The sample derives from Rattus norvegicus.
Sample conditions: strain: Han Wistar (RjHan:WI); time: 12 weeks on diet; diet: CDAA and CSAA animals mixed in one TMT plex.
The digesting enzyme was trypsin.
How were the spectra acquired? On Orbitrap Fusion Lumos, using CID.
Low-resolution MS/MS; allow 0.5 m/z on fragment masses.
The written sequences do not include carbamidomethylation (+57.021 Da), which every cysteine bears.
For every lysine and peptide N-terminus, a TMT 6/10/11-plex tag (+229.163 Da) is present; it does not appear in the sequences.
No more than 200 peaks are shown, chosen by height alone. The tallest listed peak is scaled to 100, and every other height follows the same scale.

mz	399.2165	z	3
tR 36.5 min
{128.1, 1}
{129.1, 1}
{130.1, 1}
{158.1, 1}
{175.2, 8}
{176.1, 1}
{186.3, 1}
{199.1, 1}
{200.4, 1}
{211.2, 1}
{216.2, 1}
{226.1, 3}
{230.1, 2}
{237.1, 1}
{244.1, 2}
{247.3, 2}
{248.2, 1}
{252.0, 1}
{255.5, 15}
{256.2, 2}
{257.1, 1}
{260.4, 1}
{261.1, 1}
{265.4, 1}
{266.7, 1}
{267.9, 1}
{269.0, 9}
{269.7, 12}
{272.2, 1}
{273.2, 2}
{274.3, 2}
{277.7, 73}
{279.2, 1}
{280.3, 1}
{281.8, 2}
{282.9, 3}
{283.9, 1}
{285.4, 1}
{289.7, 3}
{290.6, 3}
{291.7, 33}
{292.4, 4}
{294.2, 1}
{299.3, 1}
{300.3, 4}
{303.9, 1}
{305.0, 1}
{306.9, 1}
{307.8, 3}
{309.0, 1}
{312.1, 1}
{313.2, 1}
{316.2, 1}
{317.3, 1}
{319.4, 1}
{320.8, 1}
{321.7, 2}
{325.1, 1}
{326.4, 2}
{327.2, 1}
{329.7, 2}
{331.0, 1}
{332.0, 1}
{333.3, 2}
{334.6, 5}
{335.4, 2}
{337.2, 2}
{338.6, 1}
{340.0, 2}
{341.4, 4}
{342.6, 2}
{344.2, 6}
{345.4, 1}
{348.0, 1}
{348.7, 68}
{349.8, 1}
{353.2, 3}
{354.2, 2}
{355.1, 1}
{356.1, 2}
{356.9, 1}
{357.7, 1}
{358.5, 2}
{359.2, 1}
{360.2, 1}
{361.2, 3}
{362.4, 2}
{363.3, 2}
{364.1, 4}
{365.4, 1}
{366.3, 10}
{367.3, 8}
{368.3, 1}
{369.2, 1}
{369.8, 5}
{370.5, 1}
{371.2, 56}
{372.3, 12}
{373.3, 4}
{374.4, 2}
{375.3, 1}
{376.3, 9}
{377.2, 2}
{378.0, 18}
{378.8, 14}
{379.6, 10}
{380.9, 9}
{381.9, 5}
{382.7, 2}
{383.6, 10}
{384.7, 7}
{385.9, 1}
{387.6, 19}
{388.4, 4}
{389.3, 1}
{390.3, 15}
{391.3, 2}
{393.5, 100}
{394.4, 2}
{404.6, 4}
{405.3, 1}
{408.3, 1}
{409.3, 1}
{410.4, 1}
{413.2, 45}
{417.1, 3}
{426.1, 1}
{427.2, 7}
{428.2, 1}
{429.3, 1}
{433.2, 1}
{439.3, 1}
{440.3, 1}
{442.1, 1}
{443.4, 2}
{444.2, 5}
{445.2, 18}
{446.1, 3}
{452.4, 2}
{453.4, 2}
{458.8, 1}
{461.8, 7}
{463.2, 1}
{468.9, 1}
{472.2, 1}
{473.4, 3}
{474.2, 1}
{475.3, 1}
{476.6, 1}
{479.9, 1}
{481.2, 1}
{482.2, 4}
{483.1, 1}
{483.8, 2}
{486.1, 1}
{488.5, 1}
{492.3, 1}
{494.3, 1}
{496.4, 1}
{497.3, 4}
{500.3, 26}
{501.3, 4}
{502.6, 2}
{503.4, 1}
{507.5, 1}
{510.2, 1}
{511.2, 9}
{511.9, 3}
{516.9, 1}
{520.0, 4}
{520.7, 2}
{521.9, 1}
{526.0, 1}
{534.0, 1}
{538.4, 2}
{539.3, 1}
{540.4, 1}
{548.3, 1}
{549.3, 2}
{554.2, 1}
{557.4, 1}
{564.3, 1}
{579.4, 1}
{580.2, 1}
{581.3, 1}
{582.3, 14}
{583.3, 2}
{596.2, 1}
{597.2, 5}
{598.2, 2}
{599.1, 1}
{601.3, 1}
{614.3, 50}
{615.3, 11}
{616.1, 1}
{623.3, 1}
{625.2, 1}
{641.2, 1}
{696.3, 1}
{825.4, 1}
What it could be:
  NTHNEPVR 0.99
Monoisotopic mass: 1194.6308 Da
Cleavages seen: 7 of 7
Protein: Exopolyphosphatase PRUNE1 (Prune1, Q6AYG3)
Termini: one end was not made by the enzyme
Order not shown by the fragments: none
Matched peaks: y1 175.2, b3 2+ 291.7, y5 2+ 307.8, b1 344.2, b4 2+ 348.7, y3-H2O 353.2, y3 371.2, y3 isotope 372.3, y6 2+ 376.3, p-H2O 3+ 393.5, b5 2+ 413.2, b2 445.2, b2 isotope 446.1, b6 2+ 461.8, y4 500.3, y4 isotope 501.3, b7 2+ 511.2, b3 582.3, b3 isotope 583.3, y5 614.3, y5 isotope 615.3